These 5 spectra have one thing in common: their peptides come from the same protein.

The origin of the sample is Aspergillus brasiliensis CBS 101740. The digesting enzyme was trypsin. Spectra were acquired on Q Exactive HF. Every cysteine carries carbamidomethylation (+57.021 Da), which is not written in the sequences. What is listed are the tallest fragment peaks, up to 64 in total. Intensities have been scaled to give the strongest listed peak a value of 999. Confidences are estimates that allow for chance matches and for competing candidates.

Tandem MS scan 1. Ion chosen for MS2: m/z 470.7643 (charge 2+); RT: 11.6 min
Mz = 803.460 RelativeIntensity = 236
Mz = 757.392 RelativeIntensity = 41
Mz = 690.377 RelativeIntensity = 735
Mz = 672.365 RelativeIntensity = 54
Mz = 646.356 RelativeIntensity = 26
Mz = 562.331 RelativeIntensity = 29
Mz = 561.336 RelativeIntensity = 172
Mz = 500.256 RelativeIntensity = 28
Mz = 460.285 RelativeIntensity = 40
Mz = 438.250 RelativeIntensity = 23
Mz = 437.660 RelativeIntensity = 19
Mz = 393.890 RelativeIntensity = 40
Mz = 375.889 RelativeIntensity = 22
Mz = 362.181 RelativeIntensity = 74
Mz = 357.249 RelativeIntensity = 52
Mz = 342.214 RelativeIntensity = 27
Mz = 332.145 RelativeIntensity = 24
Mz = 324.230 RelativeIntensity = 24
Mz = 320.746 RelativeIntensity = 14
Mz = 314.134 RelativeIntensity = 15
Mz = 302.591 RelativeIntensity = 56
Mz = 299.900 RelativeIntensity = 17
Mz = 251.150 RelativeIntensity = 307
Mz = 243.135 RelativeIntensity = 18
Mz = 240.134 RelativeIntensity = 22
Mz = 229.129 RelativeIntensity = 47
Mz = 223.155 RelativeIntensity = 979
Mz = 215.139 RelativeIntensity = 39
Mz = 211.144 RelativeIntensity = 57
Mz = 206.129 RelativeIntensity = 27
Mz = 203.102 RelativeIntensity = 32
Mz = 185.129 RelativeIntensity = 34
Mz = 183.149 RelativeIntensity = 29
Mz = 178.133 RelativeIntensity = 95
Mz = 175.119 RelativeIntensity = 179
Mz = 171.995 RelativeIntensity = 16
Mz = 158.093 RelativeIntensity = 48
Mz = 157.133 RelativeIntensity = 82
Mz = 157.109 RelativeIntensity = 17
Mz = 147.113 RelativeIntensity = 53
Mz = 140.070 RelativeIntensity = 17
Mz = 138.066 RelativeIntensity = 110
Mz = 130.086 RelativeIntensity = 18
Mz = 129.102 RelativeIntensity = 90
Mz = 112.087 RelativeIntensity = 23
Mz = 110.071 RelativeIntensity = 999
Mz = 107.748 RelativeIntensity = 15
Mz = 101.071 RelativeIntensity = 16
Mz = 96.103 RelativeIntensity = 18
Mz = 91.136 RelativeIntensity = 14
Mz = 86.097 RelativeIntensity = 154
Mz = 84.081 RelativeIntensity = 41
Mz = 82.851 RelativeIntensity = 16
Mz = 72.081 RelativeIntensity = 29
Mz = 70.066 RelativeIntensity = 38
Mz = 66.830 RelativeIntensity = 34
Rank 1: HIETTLAR
Match confidence: 0.99
Explained peaks:
| m/z | ion |
|---|---|
| 86.097 | immonium L/I |
| 110.071 | immonium H |
| 112.087 | immonium R-NH3 |
| 157.109 | y1-H2O |
| 157.133 | int(LA-CO) |
| 158.093 | y1-NH3 |
| 175.119 | y1 |
| 185.129 | int(LA) |
| 203.102 | int(TT) |
| 215.139 | int(TL) |
| 223.155 | a2 |
| 229.129 | y2-NH3 |
| 243.135 | int(IE) |
| 251.150 | b2 |
| 314.134 | int(ETT-H2O) |
| 332.145 | int(ETT) |
| 342.214 | y3-NH3 |
| 362.181 | b3-H2O |
| 460.285 | y4 |
| 561.336 | y5 |
| 672.365 | y6-H2O |
| 690.377 | y6 |
| 803.460 | y7 |

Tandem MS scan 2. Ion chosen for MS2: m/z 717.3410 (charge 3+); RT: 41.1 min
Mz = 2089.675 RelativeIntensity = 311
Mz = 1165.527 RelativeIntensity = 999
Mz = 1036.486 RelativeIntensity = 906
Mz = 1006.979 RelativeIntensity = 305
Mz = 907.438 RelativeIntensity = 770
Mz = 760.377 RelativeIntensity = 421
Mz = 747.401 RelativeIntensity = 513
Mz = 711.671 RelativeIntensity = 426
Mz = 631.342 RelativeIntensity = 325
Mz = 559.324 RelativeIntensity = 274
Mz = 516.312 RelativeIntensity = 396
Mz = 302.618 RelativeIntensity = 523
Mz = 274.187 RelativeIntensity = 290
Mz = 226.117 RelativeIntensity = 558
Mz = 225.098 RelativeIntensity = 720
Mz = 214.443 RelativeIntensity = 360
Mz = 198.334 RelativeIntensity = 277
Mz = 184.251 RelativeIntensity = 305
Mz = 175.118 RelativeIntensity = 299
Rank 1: HSINGFSNKEEFEDELVR
Match confidence: 0.99
Explained peaks:
| m/z | ion |
|---|---|
| 175.118 | y1 |
| 225.098 | b2 |
| 274.187 | y2 |
| 516.312 | y4 |
| 631.342 | y5 |
| 711.671 | p-NH3^3+ |
| 760.377 | y6 |
| 907.438 | y7 |
| 1006.979 | y17^2+ |
| 1036.486 | y8 |
| 1165.527 | y9 |

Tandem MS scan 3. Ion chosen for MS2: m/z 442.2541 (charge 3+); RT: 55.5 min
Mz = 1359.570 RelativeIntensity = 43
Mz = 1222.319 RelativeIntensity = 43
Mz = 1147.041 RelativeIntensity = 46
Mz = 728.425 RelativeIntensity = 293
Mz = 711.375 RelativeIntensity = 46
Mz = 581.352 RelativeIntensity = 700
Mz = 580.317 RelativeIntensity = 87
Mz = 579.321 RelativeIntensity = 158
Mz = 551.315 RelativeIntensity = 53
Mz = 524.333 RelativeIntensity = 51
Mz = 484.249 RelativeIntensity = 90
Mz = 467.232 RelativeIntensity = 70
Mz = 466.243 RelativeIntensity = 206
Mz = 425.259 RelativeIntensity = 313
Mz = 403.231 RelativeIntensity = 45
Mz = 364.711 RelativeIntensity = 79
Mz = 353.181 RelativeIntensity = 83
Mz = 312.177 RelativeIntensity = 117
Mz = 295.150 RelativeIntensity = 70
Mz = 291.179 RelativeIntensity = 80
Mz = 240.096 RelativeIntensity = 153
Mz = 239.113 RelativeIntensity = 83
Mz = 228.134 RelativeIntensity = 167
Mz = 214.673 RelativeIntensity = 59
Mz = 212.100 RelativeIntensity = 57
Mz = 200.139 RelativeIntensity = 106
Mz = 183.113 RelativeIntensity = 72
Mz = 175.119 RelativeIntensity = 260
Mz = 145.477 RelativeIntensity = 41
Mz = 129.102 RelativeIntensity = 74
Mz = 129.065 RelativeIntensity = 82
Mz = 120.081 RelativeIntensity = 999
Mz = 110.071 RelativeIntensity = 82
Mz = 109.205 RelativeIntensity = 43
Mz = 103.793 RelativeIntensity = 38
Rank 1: QQLNIFGVIHR
Match confidence: 0.99
Explained peaks:
| m/z | ion |
|---|---|
| 110.071 | immonium H |
| 120.081 | immonium F |
| 175.119 | y1 |
| 200.139 | int(LN-CO) |
| 228.134 | int(LN) |
| 239.113 | b2-H2O |
| 240.096 | b2-NH3 |
| 291.179 | y5^2+ |
| 295.150 | y2-NH3 |
| 312.177 | y2 |
| 353.181 | b3-NH3 |
| 364.711 | y6^2+ |
| 425.259 | y3 |
| 466.243 | b4-H2O |
| 467.232 | b4-NH3 |
| 484.249 | b4 |
| 524.333 | y4 |
| 579.321 | b5-H2O |
| 580.317 | b5-NH3 |
| 581.352 | y5 |
| 728.425 | y6 |

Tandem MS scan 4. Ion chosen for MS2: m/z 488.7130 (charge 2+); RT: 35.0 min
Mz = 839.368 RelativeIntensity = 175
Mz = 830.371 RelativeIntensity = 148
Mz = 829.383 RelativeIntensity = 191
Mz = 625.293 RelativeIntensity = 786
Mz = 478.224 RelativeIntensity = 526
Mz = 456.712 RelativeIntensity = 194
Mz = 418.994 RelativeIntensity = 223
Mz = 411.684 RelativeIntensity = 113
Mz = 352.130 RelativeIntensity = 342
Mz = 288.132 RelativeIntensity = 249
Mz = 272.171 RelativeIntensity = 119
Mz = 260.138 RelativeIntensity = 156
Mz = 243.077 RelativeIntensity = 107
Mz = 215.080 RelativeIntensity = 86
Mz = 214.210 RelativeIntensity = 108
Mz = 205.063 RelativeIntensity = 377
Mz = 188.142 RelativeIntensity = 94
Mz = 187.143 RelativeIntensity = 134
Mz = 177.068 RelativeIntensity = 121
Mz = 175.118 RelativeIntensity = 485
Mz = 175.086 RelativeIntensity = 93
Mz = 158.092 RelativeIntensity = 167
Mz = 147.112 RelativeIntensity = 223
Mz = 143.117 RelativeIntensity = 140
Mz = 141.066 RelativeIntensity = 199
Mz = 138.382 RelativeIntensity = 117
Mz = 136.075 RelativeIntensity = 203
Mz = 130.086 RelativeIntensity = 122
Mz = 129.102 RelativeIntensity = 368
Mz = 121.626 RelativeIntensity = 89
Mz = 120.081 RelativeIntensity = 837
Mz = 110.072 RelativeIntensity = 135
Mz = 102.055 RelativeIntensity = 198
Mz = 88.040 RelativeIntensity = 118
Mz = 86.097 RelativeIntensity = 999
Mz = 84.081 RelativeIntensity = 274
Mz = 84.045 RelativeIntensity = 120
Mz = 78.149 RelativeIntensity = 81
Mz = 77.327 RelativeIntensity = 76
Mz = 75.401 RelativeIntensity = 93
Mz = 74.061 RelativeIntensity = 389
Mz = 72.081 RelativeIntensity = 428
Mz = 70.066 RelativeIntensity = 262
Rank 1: M(ox)GFFSTDR
Match confidence: 0.99
Explained peaks:
| m/z | ion |
|---|---|
| 74.061 | immonium T |
| 88.040 | immonium D |
| 120.081 | immonium F |
| 141.066 | b2-CH4SO |
| 158.092 | y1-NH3 |
| 175.118 | y1 |
| 177.068 | a2 |
| 205.063 | b2 |
| 288.132 | b3-CH4SO |
| 352.130 | b3 |
| 456.712 | p-CH4SO^2+ |
| 478.224 | y4 |
| 625.293 | y5 |
| 829.383 | y7 |

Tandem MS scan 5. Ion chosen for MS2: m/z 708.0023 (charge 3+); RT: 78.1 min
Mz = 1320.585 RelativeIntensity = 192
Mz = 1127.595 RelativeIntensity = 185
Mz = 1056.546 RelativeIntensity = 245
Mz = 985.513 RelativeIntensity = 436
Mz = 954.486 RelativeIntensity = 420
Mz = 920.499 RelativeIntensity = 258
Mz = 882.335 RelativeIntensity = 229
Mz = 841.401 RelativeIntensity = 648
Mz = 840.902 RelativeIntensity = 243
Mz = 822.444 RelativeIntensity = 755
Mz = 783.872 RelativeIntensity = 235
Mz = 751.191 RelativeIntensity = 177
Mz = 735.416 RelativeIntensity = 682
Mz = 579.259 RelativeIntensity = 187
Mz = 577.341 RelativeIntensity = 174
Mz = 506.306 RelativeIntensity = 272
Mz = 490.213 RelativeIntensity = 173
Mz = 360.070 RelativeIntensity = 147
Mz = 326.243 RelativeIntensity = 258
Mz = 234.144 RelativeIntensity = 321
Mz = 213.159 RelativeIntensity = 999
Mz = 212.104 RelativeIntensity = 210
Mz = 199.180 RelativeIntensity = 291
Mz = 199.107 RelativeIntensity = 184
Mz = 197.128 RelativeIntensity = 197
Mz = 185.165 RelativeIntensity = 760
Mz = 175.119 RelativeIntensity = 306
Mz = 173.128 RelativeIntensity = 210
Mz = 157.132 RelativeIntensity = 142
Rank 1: SLYNCDELAAYSGTALAFR
Match confidence: 0.99
Explained peaks:
| m/z | ion |
|---|---|
| 173.128 | a2 |
| 175.119 | y1 |
| 506.306 | y4 |
| 577.341 | y5 |
| 735.416 | y7 |
| 822.444 | y8 |
| 882.335 | b7 |
| 985.513 | y9 |
| 1056.546 | y10 |
| 1127.595 | y11 |

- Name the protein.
  Alpha-1,4 glucan phosphorylase (ASPBRDRAFT_671154, A0A1L9UPZ3).

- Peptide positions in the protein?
  HSINGFSNKEEFEDELVR (64-81), HIETTLAR (82-89), SLYNCDELAAYSGTALAFR (90-108), QQLNIFGVIHR (623-633), MGFFSTDR (855-862).

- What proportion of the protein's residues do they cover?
  7% (64 of 881 residues).